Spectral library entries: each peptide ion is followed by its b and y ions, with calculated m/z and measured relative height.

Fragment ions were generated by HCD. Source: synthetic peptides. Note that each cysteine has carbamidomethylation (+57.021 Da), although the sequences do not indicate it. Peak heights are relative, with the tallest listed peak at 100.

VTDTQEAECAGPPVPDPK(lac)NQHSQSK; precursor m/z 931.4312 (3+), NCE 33
BEGIN PEAKS
147.113 / 9.4% y1
181.605 / 32.9% y3^2
201.123 / 15.7% b2
316.150 / 7.6% b3
563.286 / 54.9% y9^2
586.294 / 7.5% y5
669.326 / 19.8% y11^2
815.913 / 32.2% y14^2
959.957 / 100.0% y17^2
1125.565 / 55.7% y9
1337.644 / 43.0% y11
END PEAKS

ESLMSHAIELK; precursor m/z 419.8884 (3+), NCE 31
BEGIN PEAKS
147.113 / 70.9% y1
217.082 / 7.4% b2
260.197 / 63.8% y2
287.184 / 1.8% y5^2
355.713 / 55.3% y6^2
389.239 / 3.5% y3
399.229 / 96.3% y7^2
464.750 / 100.0% y8^2
502.324 / 19.3% y4
521.292 / 15.2% y9^2
564.808 / 2.6% y10^2
573.361 / 63.6% y5
710.420 / 22.8% y6
797.452 / 26.2% y7
869.419 / 1.0% b8
END PEAKS

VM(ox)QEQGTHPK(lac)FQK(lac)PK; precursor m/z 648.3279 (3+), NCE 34
BEGIN PEAKS
147.113 / 47.8% y1
244.166 / 87.5% y2
247.111 / 40.3% b2
360.208 / 3.2% y5^2
375.170 / 8.9% b3
444.282 / 21.7% y3
508.792 / 49.0% y7^2
572.340 / 9.1% y4
577.322 / 10.7% y8^2
627.846 / 5.3% y9^2
656.356 / 20.6% y10^2
719.409 / 25.4% y5
720.386 / 8.1% y11^2
784.907 / 26.3% y12^2
848.936 / 19.7% y13^2
919.525 / 8.5% y6
922.454 / 6.4% y14^2
1016.578 / 100.0% y7
1153.636 / 10.4% y8
1311.706 / 9.4% y10
END PEAKS

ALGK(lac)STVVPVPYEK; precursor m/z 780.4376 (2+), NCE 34
BEGIN PEAKS
147.113 / 14.5% y1
185.128 / 13.4% b2
242.150 / 4.0% b3
276.155 / 8.9% y2
439.219 / 4.5% y3
442.266 / 9.1% b4
529.298 / 2.8% b5
536.271 / 100.0% y4
635.340 / 2.9% y5
688.377 / 1.9% y12^2
732.393 / 54.1% y6
828.483 / 1.5% b8
831.461 / 15.9% y7
930.529 / 7.9% y8
1024.604 / 1.2% b10
1031.577 / 9.6% y9
1118.609 / 22.2% y10
1318.725 / 1.3% y11
1375.747 / 3.3% y12
END PEAKS

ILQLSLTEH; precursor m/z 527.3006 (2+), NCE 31
BEGIN PEAKS
156.077 / 100.0% y1
227.175 / 54.9% b2
285.119 / 36.5% y2
293.645 / 5.0% y5^2
355.234 / 54.9% b3
386.167 / 53.6% y3
414.217 / 15.4% y7^2
468.318 / 4.2% b4
470.759 / 0.4% y8^2
499.251 / 21.2% y4
555.350 / 2.9% b5
586.283 / 55.8% y5
699.367 / 76.5% y6
827.426 / 27.0% y7
940.510 / 19.4% y8
END PEAKS

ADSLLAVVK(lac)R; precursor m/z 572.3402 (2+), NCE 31
BEGIN PEAKS
175.119 / 30.7% y1
187.071 / 15.3% b2
274.103 / 32.8% b3
375.235 / 7.4% y2
387.187 / 12.8% b4
474.303 / 21.8% y3
500.271 / 5.3% b5
571.309 / 1.6% b6
573.372 / 100.0% y4
644.409 / 92.8% y5
670.377 / 1.0% b7
757.493 / 55.4% y6
870.577 / 4.6% y7
957.609 / 3.5% y8
969.562 / 0.3% b9
END PEAKS

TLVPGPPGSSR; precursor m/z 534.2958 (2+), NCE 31
BEGIN PEAKS
175.119 / 43.5% y1
215.139 / 98.7% b2
300.659 / 28.2% y6^2
314.207 / 7.1% b3
377.696 / 43.7% y8^2
468.282 / 7.1% b5
503.257 / 5.8% y5
600.310 / 17.0% y6
657.331 / 26.1% y7
754.384 / 100.0% y8
853.453 / 13.6% y9
END PEAKS

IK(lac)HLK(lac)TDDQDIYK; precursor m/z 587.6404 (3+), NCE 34
BEGIN PEAKS
147.113 / 59.9% y1
226.137 / 4.2% b3^2
310.176 / 69.1% y2
314.207 / 22.4% b2
382.737 / 18.0% b5^2
423.260 / 19.3% y3
433.261 / 22.5% b6^2
451.266 / 100.0% b3
490.774 / 6.8% b7^2
538.287 / 19.2% y4
548.288 / 12.6% b8^2
564.350 / 36.9% b4
612.317 / 4.2% b9^2
666.346 / 22.0% y5
669.830 / 8.2% b10^2
724.357 / 6.3% y11^2
764.466 / 27.8% b5
781.373 / 32.3% y6
824.415 / 19.1% y12^2
865.514 / 4.6% b6
896.400 / 36.2% y7
980.541 / 8.1% b7
997.447 / 62.3% y8
1095.568 / 8.3% b8
1197.563 / 11.1% y9
1310.647 / 7.1% y10
1338.654 / 20.3% b10
END PEAKS

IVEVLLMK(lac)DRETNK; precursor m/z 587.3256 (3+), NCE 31
BEGIN PEAKS
147.113 / 19.6% y1
213.160 / 56.9% b2
261.156 / 10.8% y2
342.202 / 40.7% b3
362.203 / 6.0% y3
441.271 / 10.8% b4
481.749 / 2.6% y7^2
491.246 / 0.9% y4
547.269 / 20.1% y8^2
554.355 / 4.4% b5
603.811 / 30.3% y9^2
647.347 / 6.9% y5
660.353 / 39.8% y10^2
709.887 / 21.3% y11^2
750.411 / 1.0% b12^2
762.374 / 12.7% y6
774.409 / 100.0% y12^2
823.943 / 31.8% y13^2
962.490 / 17.2% y7
1093.531 / 26.9% y8
1206.615 / 17.5% y9
1319.699 / 5.8% y10
END PEAKS

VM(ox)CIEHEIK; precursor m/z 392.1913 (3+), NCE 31
BEGIN PEAKS
147.113 / 100.0% y1
247.111 / 7.4% b2
260.197 / 45.5% y2
263.653 / 4.7% y4^2
328.174 / 3.0% y5^2
384.716 / 2.6% y6^2
389.239 / 4.1% y3
393.667 / 0.6% b6^2
526.298 / 12.8% y4
538.249 / 0.5% y8^2
655.341 / 14.5% y5
768.425 / 7.7% y6
END PEAKS

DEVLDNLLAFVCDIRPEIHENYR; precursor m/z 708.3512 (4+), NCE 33
BEGIN PEAKS
175.119 / 8.2% y1
245.077 / 77.4% b2
344.145 / 20.9% b3
359.667 / 2.3% y5^2
452.225 / 4.6% y3
457.229 / 1.7% b4
534.588 / 1.1% y12^3
567.611 / 3.5% y13^3
581.268 / 2.9% y4
607.307 / 3.2% y9^2
616.633 / 2.1% y14^3
640.312 / 2.3% y15^3
663.849 / 52.1% y10^2
686.299 / 2.0% b6
718.327 / 1.8% y5
721.363 / 6.0% y11^2
799.383 / 3.5% b7
801.378 / 34.1% y12^2
831.411 / 3.5% y6
850.912 / 31.5% y13^2
924.446 / 58.2% y14^2
959.965 / 100.0% y15^2
960.453 / 91.9% y7
1016.507 / 50.0% y16^2
1057.506 / 10.1% y8
1073.049 / 6.9% y17^2
1130.071 / 4.1% y18^2
1130.573 / 6.4% b10
1187.584 / 5.5% y19^2
END PEAKS

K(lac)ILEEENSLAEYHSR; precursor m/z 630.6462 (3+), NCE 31
BEGIN PEAKS
175.119 / 82.7% y1
262.151 / 15.0% y2
314.207 / 100.0% b2
343.192 / 3.3% b5^2
381.680 / 1.7% y6^2
399.210 / 26.5% y3
407.713 / 2.1% b6^2
427.292 / 2.7% b3
508.251 / 10.1% b8^2
538.760 / 5.5% y9^2
562.273 / 24.6% y4
603.281 / 2.3% y10^2
667.802 / 1.4% y11^2
685.377 / 4.2% b5
691.316 / 19.7% y5
732.323 / 3.3% y12^2
746.364 / 1.1% b12^2
762.353 / 37.0% y6
788.866 / 4.8% y13^2
814.419 / 1.0% b6
814.894 / 3.5% b13^2
875.437 / 8.1% y7
962.469 / 13.7% y8
1076.512 / 0.7% y9
1205.555 / 1.2% y10
1334.597 / 1.9% y11
END PEAKS

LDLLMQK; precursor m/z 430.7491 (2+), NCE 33
BEGIN PEAKS
147.113 / 25.6% y1
229.118 / 100.0% b2
275.171 / 57.9% y2
342.202 / 74.7% b3
406.212 / 91.1% y3
519.296 / 56.9% y4
632.380 / 54.3% y5
747.407 / 64.1% y6
END PEAKS

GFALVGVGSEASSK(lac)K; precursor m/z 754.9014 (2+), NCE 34
BEGIN PEAKS
147.113 / 10.1% y1
205.097 / 40.8% b2
276.134 / 100.0% b3
347.229 / 12.4% y2
389.218 / 22.8% b4
434.261 / 16.9% y3
488.287 / 5.4% b5
511.262 / 3.0% y10^2
521.293 / 16.4% y4
545.308 / 3.7% b6
592.330 / 16.0% y5
721.373 / 4.6% y6
808.405 / 9.2% y7
865.426 / 53.2% y8
964.495 / 15.7% y9
1021.516 / 95.5% y10
1120.584 / 33.3% y11
1233.668 / 4.1% y12
END PEAKS